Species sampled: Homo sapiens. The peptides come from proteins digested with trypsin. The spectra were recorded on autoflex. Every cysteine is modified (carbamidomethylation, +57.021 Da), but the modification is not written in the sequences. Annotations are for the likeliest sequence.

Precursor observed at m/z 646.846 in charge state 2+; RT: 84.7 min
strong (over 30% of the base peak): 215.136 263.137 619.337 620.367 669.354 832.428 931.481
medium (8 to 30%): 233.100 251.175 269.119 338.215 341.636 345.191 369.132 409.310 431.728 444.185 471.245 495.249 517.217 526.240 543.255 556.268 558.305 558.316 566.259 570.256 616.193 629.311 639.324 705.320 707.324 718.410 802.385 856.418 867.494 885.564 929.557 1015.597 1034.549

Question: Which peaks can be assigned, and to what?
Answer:
mz,ion
263.137,y2
556.268,b5
669.354,b6
931.481,b8

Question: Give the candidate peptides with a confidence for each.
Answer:
- GQQELLYVVPF (0.99)

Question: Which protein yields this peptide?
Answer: CCR4-NOT transcription complex subunit 1 (CNOT1, A5YKK6), residues 1228 to 1238.